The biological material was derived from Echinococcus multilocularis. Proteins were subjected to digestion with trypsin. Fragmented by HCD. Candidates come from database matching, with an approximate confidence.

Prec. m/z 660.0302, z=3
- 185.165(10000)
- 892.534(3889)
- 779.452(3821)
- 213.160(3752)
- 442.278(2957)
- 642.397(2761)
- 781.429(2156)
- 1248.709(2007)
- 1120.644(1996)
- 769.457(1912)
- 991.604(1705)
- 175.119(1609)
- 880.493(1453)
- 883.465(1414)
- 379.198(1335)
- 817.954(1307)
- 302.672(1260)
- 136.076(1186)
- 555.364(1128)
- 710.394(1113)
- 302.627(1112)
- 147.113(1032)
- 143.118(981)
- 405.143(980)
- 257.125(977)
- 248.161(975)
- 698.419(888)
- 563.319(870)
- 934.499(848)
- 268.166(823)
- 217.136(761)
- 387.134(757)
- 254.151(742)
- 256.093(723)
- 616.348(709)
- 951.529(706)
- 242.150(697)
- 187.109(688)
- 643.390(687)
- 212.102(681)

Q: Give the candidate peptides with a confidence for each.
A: {"VIMGSEIQEVLHSLPAVR": 0.99}

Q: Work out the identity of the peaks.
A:
y1 175.119
a2 185.165
b2 213.160
internal-IQ 242.150
internal-PAV 268.166
internal-MGSE 405.143
y4 442.278
y5 555.364
y11-NH3++ 616.348
y6 642.397
y7 779.452
y15++ 817.954
y16++ 883.465
y8 892.534
y9 991.604
y10 1120.644
y11 1248.709

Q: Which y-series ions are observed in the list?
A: y1, y4, y5, y6, y7, y8, y9, y10, y11, y15 and y16.

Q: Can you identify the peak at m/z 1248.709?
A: The ion y11 gives the peak at m/z 1248.709; it corresponds to the last 11 residues (QEVLHSLPAVR), charge 1+.